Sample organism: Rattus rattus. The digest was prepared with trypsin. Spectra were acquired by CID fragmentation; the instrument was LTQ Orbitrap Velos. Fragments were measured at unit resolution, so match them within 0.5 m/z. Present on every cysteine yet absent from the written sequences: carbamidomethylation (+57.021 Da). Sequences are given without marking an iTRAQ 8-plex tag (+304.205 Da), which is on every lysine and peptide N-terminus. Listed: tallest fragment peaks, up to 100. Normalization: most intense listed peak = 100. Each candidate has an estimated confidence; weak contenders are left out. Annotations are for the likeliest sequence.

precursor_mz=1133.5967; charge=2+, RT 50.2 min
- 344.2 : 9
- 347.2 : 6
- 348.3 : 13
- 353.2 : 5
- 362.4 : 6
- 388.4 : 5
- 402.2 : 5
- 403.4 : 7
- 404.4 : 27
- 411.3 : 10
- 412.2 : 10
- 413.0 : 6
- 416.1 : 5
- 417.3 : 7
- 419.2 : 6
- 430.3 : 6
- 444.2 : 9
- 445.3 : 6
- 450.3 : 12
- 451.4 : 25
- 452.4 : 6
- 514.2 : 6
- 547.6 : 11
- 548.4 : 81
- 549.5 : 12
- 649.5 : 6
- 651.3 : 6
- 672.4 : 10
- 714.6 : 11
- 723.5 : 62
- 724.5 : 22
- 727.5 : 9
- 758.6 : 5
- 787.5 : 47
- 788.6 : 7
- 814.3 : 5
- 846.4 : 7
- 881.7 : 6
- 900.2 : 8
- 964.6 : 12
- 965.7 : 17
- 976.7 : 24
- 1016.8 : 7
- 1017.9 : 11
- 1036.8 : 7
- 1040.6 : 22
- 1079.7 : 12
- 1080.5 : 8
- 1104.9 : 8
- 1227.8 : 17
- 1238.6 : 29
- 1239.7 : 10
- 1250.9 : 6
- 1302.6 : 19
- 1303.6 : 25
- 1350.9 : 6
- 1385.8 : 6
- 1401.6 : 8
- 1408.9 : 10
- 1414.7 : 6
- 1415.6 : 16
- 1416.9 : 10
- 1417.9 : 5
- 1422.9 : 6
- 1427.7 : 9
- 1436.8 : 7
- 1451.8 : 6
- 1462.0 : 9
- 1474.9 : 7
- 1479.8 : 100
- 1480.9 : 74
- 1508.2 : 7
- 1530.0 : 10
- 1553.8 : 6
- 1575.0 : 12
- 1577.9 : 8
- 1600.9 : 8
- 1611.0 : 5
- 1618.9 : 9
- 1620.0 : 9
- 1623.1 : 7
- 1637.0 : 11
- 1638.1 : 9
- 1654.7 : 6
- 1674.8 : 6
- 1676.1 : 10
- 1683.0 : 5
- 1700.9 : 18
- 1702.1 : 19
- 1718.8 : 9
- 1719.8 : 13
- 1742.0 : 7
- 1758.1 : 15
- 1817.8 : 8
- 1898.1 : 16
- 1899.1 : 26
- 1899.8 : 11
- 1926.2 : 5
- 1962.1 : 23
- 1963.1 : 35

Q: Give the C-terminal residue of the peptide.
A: K, lysine.

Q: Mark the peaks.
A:
m/z 451.4: y1
m/z 548.4: y2
m/z 649.5: y3
m/z 964.6: y6
m/z 1079.7: y7
m/z 1422.9: y10
m/z 1479.8: y11
m/z 362.4: b1
m/z 672.4: b3
m/z 787.5: b4
m/z 1040.6: b7
m/z 1302.6: b9
m/z 1415.6: b10
m/z 1718.8: b13
m/z 1577.9: y12-NH3
m/z 1700.9: b13-H2O
m/z 452.4: y1 isotope
m/z 549.5: y2 isotope
m/z 788.6: b4 isotope
m/z 1480.9: y11 isotope

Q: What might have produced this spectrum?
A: GM[Oxidation]YDGPVFDLTTTPK (very strong)

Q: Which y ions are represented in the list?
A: y1, y2, y3, y6, y7, y10 and y11.